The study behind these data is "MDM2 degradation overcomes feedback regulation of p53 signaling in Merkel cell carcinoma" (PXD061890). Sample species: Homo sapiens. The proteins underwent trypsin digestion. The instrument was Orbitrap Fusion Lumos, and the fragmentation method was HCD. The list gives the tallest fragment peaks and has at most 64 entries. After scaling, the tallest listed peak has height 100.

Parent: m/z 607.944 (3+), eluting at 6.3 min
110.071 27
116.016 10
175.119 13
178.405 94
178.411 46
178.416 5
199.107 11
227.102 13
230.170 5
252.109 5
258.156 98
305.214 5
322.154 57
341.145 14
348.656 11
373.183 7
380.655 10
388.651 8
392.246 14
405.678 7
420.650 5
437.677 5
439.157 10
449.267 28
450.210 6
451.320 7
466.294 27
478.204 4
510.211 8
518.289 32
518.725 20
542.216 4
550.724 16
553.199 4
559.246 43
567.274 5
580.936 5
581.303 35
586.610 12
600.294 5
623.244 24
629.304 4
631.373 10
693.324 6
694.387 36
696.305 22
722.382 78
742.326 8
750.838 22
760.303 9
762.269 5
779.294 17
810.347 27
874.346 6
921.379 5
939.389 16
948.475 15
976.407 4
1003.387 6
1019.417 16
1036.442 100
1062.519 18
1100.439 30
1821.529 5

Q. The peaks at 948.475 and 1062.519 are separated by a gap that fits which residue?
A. The gap equals 114.044 and corresponds to asparagine (N), which has a residue mass of 114.043.

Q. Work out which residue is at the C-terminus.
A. Arginine, i.e. R.

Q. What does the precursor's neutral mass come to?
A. First m/z − 1.00728, then × 3: 1820.810 Da.

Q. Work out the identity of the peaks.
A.
m/z 110.071: imm(H)
m/z 175.119: y1+
m/z 258.156: y2-CH4SO+
m/z 305.214: intact tag
m/z 322.154: y2+
m/z 341.145: internal-PEN
m/z 348.656: y6-CH4SO++
m/z 373.183: y3-CH4SO+
m/z 380.655: y6++
m/z 392.246: b1+
m/z 405.678: y7-CH4SO++
m/z 437.677: y7++
m/z 439.157: internal-HGED
m/z 449.267: b2+
m/z 478.204: internal-PENH
m/z 518.725: y9-CH4SO++
m/z 542.216: y9-NH3++
m/z 550.724: y9++
m/z 559.246: y5-CH4SO+
m/z 581.303: a3+
m/z 586.610: precursor-CH4SO+++
m/z 600.294: b8++
m/z 623.244: y5+
m/z 693.324: b10++
m/z 694.387: a4+
m/z 696.305: y6-CH4SO+
m/z 722.382: b4+
m/z 742.326: b11-NH3++
m/z 750.838: b11++
m/z 760.303: y6+
m/z 810.347: y7-CH4SO+
m/z 874.346: y7+
m/z 939.389: y8-CH4SO+
m/z 948.475: b6+
m/z 1003.387: y8+
m/z 1036.442: y9-CH4SO+
m/z 1062.519: b7+
m/z 1100.439: y9+

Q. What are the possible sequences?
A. (tmtpro)-SGC(cam)IPENHGEDM(ox)R
Confidence: firm, 99%

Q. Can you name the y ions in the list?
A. y1, y2, y5, y6, y7, y8 and y9.

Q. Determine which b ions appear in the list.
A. b1, b2, b4, b6, b7, b8, b10 and b11.

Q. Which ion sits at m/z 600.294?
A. At m/z 600.294 the ion is b8++, which denotes the first 8 residues (SGCIPENH), charge 2+.